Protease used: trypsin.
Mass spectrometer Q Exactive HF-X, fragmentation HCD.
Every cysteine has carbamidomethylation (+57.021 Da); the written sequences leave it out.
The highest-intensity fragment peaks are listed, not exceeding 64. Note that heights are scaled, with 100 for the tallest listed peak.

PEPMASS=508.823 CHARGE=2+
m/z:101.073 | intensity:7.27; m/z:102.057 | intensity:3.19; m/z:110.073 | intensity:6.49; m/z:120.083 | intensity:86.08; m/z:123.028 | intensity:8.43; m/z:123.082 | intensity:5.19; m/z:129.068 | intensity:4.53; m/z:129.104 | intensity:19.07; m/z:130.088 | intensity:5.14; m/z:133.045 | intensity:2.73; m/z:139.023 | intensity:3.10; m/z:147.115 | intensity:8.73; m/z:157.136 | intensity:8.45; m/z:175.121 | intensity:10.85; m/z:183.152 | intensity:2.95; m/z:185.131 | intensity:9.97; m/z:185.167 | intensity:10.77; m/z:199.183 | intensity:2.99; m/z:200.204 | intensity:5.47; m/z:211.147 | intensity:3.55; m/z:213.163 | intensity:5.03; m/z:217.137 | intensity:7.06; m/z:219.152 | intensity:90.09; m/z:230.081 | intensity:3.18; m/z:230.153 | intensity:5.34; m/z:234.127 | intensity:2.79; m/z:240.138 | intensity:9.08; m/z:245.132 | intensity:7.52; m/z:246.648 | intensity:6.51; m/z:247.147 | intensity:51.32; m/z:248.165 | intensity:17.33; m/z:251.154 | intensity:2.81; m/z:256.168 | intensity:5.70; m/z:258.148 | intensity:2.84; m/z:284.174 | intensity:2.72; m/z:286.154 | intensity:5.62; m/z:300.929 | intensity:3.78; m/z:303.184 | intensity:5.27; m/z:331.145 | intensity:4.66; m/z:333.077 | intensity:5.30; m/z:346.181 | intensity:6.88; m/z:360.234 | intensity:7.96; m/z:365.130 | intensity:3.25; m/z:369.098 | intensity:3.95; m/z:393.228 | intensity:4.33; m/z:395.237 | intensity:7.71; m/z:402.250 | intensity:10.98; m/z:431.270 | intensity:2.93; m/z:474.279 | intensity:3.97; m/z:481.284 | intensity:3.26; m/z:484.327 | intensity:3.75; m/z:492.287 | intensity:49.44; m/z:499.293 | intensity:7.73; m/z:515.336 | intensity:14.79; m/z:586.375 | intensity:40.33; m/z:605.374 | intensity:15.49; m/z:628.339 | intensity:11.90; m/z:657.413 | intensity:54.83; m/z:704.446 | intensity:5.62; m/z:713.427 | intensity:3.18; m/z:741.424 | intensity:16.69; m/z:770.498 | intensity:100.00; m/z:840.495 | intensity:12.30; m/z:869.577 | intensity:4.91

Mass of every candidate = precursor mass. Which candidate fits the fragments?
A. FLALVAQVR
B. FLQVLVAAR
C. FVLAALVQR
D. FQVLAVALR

C

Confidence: 99%
Peak assignments: Imm-Q 101.073; Imm-F 120.083; internal LA-CO 157.136; y1 175.121; internal LA 185.131; internal VL-CO 185.167; internal VL 213.163; a2 219.152; b2 247.147; internal LAA 256.168; y2-NH3 286.154; y2 303.184; b3 360.234; y3 402.250; b4 431.270; y4 515.336; y5 586.375; y6 657.413; y7 770.498